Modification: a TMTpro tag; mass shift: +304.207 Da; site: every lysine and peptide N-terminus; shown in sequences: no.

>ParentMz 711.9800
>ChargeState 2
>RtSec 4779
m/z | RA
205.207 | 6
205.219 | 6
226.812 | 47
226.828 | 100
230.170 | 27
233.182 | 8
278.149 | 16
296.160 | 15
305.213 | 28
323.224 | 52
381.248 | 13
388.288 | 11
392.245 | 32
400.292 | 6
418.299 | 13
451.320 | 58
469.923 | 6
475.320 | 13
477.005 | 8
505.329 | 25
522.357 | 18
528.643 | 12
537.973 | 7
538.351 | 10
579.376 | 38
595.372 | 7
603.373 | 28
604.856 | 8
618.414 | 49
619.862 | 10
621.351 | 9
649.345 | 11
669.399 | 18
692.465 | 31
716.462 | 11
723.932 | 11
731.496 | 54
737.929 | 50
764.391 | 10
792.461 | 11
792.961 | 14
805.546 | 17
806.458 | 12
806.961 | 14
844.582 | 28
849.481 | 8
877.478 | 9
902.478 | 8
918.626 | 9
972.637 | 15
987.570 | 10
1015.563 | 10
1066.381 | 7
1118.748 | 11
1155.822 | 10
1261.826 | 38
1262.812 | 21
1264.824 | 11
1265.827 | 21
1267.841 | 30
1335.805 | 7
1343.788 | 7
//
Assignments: 451.320 = y1 | 579.376 = y2 | 692.465 = y3 | 805.546 = y4 | 918.626 = y5 | 392.245 = b1 | 505.329 = b2 | 618.414 = b3 | 731.496 = b4 | 844.582 = b5 | 972.637 = b6 | 305.213 = intact tag
Peptide call: SLLLLQK
P(correct): 0.99
PTMs: only the fixed ones
Formula: C54[13C]14H121N11[15N]4O16
Matched intensity: 32%
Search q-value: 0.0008
Observed mass: 1421.945 Da

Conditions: Enzyme: trypsin. Analysis was carried out on Orbitrap Fusion Lumos.